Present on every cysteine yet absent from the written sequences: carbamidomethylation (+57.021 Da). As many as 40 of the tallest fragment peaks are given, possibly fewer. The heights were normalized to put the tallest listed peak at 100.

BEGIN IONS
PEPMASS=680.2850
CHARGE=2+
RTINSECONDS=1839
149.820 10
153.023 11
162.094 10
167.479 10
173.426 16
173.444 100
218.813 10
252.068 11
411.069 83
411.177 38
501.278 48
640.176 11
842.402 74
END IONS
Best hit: GGDQCPEDPQTR
Estimated probability: 60%
Next best: other [40%]
Observed mass: 1358.555 Da
Peak labels:
501.278  y4
842.402  y7

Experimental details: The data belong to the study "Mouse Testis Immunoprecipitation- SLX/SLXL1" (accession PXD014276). Material from Mus musculus was analysed. Experimental condition: material: testis lysate; treatment: SLX/SLXL1 antibody immunoprecipitation. Proteolysis was carried out with trypsin. Fragmentation technique: HCD.